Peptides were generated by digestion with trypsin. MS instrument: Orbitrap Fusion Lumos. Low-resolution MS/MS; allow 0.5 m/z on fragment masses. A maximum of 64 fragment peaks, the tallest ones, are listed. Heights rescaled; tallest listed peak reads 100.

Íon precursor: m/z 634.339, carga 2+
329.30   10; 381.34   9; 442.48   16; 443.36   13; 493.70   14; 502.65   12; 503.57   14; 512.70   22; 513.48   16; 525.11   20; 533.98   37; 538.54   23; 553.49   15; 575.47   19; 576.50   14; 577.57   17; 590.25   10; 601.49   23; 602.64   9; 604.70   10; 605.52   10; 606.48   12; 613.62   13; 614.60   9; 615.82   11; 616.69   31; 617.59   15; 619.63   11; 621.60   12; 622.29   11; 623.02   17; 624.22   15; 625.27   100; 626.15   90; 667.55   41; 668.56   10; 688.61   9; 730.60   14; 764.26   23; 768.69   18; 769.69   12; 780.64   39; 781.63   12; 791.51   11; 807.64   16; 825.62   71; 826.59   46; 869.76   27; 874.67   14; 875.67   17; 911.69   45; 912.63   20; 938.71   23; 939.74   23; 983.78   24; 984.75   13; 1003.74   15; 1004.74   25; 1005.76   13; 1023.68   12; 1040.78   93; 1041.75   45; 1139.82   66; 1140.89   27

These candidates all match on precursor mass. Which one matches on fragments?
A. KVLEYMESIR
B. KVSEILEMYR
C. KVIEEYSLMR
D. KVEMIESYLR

KVEMIESYLR, listed as D.

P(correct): 99%
Fragment ions: {"y4": 538.54, "y5 +E": 667.55, "y6 +I": 780.64, "y7 +M": 911.69, "y8 +E": 1040.78, "y9 +V": 1139.82, "b5": 601.49, "b6 +E": 730.60, "y8-NH3": 1023.68, "precursor-H2O++": 625.27, "b5 isotope": 602.64, "y5 isotope": 668.56, "y6 isotope": 781.63, "y7 isotope": 912.63, "y8 isotope": 1041.75, "y9 isotope": 1140.89}